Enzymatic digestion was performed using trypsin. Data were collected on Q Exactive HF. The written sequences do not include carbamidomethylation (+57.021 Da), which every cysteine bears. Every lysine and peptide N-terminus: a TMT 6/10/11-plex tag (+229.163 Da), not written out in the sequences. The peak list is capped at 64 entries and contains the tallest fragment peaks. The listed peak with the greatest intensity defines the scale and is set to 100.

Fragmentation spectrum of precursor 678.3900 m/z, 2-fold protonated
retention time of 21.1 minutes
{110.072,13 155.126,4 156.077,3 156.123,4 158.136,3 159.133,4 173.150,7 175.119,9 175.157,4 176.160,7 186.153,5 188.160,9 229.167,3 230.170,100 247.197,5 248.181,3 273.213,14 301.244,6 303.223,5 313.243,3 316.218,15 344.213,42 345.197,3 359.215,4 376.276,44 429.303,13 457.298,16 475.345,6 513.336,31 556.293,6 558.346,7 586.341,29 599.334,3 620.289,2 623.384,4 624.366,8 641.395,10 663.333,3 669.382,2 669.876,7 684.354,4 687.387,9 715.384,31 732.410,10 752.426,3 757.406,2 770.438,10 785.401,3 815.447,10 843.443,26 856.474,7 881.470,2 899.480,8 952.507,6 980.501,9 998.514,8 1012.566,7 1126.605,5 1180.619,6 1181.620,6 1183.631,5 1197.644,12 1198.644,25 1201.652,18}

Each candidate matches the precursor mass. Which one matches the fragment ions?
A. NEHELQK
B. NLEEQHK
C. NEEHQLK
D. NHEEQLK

B, that is, NLEEQHK.

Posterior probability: 0.99
What each peak is: imm. H 110.07, intact tag 230.17, a1 316.22, b1 344.21, y1 376.28, a2 429.30, b2 457.30, y2 513.34, a3 558.35, b3 586.34, y3-H2O 623.38, y3-NH3 624.37, y3 641.40, prec-H2O²⁺ 669.38, prec-NH3²⁺ 669.88, a4 687.39, b4 715.38, y4-H2O 752.43, y4 770.44, a5 815.45, b5 843.44, y5-H2O 881.47, y5 899.48, a6 952.51, b6 980.50, y6 1012.57